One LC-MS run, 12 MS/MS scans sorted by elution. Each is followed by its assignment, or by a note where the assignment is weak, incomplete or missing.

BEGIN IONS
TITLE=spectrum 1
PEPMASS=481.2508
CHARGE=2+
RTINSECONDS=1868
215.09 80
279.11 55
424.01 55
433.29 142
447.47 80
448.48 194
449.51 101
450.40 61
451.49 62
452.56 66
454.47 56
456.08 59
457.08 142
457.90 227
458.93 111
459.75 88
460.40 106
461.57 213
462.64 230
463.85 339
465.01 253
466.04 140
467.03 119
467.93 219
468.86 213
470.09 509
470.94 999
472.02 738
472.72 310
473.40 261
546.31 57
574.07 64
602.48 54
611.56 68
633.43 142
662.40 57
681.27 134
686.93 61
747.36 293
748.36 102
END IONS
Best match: LTNSIEER
Posterior probability: 75%
Fragment assignments: 215.09 b2; 433.29 y3; 472.72 precursor-H2O 2+; 546.31 y4; 633.43 y5; 747.36 y6; 748.36 y6 isotope

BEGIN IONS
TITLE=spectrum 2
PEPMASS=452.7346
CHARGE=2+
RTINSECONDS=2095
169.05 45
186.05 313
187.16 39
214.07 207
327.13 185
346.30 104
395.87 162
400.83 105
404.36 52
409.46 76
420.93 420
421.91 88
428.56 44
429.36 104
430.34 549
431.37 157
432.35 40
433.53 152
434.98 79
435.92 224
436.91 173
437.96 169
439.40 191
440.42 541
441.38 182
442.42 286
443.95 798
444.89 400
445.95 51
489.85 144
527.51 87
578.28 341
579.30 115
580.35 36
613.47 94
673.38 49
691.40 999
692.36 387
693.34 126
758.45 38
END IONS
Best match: NVLFM[Oxidation]HK
Posterior probability: 55%
Fragment assignments: 186.05 a2; 214.07 b2; 327.13 b3; 346.30 y5 2+; 395.87 y6 2+; 443.95 precursor-H2O 2+; 578.28 y4; 579.30 y4 isotope; 673.38 y5-H2O; 691.40 y5; 692.36 y5 isotope; 758.45 b6

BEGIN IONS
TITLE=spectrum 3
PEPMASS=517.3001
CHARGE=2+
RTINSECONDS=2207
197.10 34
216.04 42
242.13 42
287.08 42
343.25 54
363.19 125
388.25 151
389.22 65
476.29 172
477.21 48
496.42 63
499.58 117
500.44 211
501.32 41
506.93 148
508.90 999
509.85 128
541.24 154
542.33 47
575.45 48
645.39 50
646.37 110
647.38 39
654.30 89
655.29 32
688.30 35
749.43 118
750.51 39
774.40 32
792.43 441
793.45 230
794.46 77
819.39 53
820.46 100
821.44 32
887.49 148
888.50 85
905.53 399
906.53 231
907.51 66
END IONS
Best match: KIFQEAGIK
Posterior probability: 75%
Fragment assignments: 388.25 y4; 389.22 b3; 645.39 y6; 646.37 b5; 647.38 b5 isotope; 792.43 y7; 793.45 y7 isotope; 887.49 b8; 905.53 y8; 906.53 y8 isotope

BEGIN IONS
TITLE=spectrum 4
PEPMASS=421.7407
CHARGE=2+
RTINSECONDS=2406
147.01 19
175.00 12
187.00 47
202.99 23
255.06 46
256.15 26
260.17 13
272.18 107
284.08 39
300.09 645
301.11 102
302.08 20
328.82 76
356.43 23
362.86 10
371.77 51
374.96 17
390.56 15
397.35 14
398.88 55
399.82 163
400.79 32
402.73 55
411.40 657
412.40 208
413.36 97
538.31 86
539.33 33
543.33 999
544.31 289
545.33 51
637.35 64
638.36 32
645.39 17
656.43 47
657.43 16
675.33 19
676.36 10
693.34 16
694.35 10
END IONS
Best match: DALPGTIR
Posterior probability: 60%
Fragment assignments: 187.00 b2; 272.18 a3; 300.09 b3; 328.82 y6 2+; 543.33 y5; 544.31 y5 isotope; 656.43 y6; 657.43 y6 isotope

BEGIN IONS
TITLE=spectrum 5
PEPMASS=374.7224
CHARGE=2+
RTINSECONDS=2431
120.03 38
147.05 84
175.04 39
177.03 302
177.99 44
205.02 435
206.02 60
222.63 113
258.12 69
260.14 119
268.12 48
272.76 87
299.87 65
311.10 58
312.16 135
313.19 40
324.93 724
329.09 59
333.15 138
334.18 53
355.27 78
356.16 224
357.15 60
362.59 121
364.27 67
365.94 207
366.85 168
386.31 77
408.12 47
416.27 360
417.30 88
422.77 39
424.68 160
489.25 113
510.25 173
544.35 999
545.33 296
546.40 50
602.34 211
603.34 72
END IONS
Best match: GFQGVIK
Posterior probability: 50%
Fragment assignments: 120.03 immonium F; 147.05 y1; 177.03 a2; 205.02 b2; 260.14 y2; 272.76 y5 2+; 333.15 b3; 365.94 precursor-H2O 2+; 416.27 y4; 417.30 y4 isotope; 489.25 b5; 544.35 y5; 545.33 y5 isotope; 602.34 b6; 603.34 b6 isotope

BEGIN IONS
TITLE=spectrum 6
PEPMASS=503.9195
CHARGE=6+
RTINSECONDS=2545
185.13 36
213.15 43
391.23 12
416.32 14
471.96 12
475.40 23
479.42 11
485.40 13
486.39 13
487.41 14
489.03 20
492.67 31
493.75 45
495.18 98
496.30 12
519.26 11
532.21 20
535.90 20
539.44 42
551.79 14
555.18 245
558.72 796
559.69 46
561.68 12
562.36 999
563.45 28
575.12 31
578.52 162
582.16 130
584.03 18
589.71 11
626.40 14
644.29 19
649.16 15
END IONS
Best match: none found

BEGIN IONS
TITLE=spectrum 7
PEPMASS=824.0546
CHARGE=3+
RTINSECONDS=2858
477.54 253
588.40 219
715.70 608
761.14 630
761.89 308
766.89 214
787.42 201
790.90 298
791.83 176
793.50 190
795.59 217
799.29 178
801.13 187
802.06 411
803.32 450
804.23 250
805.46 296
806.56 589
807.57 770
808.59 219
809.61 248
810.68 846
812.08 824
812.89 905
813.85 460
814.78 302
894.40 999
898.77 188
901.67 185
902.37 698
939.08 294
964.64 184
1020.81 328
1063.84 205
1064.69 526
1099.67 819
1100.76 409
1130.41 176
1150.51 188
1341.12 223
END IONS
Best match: NGTASYTWLSDHADKYNYHVK
Posterior probability: 90%
Explained intensity: 15%
Fragment assignments: 795.59 y13 2+; 805.46 y6-H2O; 939.08 y15 2+; 1020.81 y16 2+; 1063.84 y17 2+; 1099.67 y18 2+; 1150.51 y19 2+

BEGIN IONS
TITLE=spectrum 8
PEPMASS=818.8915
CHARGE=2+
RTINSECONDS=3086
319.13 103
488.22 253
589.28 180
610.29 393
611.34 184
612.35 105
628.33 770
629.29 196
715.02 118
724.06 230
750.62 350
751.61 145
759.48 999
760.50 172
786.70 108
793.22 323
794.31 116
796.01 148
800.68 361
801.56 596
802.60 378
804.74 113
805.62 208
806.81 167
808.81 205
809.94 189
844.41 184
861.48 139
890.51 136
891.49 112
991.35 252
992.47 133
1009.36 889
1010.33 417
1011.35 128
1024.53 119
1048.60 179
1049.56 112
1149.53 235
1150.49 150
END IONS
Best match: unknown

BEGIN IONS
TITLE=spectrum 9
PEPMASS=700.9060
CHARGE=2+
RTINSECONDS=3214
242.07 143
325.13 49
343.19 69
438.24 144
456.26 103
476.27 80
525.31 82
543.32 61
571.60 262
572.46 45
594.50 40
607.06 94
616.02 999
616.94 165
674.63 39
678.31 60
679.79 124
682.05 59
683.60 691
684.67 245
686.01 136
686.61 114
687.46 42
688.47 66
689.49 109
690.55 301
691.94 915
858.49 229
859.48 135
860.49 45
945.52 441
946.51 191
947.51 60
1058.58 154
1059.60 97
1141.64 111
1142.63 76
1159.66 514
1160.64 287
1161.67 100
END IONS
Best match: no confident match

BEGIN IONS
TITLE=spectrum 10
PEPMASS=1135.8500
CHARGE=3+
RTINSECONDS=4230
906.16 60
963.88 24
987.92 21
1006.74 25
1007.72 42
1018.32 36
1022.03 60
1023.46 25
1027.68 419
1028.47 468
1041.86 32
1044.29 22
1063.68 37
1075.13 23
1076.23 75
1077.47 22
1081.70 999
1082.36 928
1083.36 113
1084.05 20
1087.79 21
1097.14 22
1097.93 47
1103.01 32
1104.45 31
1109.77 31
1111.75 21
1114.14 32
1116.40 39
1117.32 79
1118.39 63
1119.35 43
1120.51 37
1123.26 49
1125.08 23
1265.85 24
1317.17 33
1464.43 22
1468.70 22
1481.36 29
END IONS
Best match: no reliable match

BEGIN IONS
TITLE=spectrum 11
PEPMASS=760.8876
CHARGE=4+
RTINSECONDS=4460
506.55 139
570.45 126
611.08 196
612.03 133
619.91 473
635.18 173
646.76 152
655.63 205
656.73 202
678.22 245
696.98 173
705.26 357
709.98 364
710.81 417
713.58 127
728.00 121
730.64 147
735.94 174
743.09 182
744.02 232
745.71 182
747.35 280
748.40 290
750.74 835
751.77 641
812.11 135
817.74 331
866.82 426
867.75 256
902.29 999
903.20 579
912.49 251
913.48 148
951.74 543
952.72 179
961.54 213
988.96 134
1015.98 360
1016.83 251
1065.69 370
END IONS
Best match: HEGDTGSVEVQVAVLTWEINHLNDHIK
Posterior probability: 90%
Explained intensity: 42%
Protein match: Small ribosomal subunit protein uS15 (rpsO, Q8E7F7)
Location: 18-44
Fragment assignments: 506.55 b10 2+; 570.45 b11 2+; 619.91 b12 2+; 655.63 b13 2+; 705.26 b14 2+; 709.98 y11 2+; 710.81 y18 3+; 812.11 b16 2+; 866.82 y14 2+; 902.29 y15 2+; 912.49 b9; 913.48 b9 isotope; 951.74 y16 2+; 1015.98 y17 2+

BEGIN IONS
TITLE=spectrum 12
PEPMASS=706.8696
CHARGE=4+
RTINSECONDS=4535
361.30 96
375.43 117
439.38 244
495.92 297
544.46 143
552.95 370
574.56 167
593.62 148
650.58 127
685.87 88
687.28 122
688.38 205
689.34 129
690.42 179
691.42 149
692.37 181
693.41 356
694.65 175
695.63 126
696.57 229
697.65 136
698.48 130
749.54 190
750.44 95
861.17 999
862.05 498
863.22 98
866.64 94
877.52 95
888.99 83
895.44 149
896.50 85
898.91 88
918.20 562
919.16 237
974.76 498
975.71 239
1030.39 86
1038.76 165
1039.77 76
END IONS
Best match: no reliable match

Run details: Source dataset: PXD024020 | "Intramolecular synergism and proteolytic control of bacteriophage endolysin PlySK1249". Species listed for the study: Streptococcus agalactiae FSL S3-026 and Streptococcus dysgalactiae subsp. equisimilis SK1249. Peptidoglycan digests were filtered (5 kDa) and C18-desalted; gel bands and FASP-digested fractions were trypsin-digested. Nano-LC C18 reversed phase, data-dependent HCD on Q Exactive Plus or Orbitrap Fusion. Protease for the digest: trypsin. The fragment scans are low resolution (about ±0.5 m/z).